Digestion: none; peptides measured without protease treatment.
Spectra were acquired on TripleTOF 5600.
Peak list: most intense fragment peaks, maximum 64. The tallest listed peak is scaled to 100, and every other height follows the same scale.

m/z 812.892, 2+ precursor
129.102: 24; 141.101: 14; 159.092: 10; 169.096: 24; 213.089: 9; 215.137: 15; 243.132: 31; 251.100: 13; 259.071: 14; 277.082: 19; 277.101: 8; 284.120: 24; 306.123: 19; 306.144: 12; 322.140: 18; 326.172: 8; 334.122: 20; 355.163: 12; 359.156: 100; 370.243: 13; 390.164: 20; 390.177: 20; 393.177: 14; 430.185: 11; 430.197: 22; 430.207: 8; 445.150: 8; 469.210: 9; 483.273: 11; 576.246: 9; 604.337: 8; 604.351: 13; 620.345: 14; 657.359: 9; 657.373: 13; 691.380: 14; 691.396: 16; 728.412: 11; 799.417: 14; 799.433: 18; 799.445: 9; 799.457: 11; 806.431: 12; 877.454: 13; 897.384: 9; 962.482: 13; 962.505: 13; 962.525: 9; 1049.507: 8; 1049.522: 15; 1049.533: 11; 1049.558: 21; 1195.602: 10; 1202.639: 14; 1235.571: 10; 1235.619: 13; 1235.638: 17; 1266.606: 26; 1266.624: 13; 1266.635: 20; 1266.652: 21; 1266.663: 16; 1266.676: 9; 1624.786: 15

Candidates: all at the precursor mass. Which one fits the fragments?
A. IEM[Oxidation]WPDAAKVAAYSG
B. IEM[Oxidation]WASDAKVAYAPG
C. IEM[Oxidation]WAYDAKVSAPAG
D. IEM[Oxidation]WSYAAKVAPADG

(D)
For the b and y ions, the match counts are 5 for A, 5 for B, 5 for C and 13 for D.

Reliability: near certain
Fragment ions: 159.092: W immonium; 215.137: a2+; 243.132: b2+; 306.144: internal YAA; 322.140: internal SYA; 326.172: b3-CH4SO+; 355.163: internal APAD; 359.156: y4+; 370.243: internal AAKV; 390.164: b3+; 393.177: internal SYAA; 430.197: y5+; 576.246: b4+; 657.359: y7+; 799.433: y9+; 897.384: b7+; 962.505: y10+; 1049.522: y11+; 1195.602: b10+; 1235.619: y12+; 1266.624: b11+